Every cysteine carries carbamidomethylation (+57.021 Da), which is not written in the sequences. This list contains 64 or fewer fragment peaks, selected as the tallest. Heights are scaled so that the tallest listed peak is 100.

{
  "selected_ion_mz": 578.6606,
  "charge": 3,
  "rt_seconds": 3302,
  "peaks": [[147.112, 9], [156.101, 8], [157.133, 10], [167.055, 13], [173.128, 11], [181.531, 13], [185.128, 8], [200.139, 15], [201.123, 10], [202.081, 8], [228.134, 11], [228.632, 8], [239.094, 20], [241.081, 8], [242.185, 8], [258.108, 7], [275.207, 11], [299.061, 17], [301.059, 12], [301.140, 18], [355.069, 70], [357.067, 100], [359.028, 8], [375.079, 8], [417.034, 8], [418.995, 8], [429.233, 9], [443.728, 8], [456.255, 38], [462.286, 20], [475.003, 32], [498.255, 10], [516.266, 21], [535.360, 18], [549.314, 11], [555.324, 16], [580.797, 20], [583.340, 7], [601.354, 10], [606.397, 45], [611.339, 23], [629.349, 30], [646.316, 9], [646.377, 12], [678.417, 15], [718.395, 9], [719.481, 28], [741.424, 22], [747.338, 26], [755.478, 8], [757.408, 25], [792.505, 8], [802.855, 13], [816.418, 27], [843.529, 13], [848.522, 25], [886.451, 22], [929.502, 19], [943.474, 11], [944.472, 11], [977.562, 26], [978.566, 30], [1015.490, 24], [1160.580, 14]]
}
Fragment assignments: -
Proposed peptide: unassigned
Observed mass: 1732.960 Da

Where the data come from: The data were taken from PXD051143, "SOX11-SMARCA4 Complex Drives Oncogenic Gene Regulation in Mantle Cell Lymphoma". The biological source of the sample is Homo sapiens. Sample details: strain: JVM2; material: nuclear protein extract; genotype: BioID2 only (control); treatment: doxycycline 0.1 ug/mL and biotin 50 uM; time: 24 h; extract: streptavidin pull-down of biotinylated proteins. Enzymatic digestion was performed using trypsin. These are HCD spectra acquired on Orbitrap Fusion Lumos.